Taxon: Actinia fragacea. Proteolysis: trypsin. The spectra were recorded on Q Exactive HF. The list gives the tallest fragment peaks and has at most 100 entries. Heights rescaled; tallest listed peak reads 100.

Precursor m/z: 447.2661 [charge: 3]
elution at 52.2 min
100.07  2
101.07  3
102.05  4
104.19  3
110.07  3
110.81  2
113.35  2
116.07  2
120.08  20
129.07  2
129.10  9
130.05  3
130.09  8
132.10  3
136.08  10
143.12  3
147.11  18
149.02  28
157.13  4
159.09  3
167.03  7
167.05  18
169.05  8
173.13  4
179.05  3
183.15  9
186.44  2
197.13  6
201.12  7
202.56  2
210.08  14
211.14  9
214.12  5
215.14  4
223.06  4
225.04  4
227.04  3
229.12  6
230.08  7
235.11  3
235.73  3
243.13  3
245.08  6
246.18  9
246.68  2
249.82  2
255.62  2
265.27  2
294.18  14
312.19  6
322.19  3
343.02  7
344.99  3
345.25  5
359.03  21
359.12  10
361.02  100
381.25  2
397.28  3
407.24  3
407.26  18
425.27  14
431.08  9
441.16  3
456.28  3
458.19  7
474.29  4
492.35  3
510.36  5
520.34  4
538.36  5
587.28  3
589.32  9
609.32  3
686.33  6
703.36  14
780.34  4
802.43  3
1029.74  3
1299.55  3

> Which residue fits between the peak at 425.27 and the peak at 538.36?
Observed 113.09, residue mass 113.08, matched to leucine or isoleucine (L/I).

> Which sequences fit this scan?
LPLTIVNDEVVK (0.95)

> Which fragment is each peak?
- 102.05: immonium E
- 129.10: y1-H2O
- 130.09: y1-NH3
- 147.11: y1
- 173.13: y3(2+)
- 183.15: a2
- 211.14: b2
- 246.18: y2
- 294.18: int PLT-H2O
- 312.19: int PLT
- 345.25: y3
- 359.12: int NDE
- 397.28: a4
- 407.26: b4-H2O
- 425.27: b4
- 456.28: y4-H2O
- 458.19: int VNDE
- 474.29: y4
- 510.36: a5
- 520.34: b5-H2O
- 538.36: b5
- 589.32: y5
- 686.33: y6-NH3
- 703.36: y6
- 802.43: y7

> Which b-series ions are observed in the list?
b2, b4 and b5.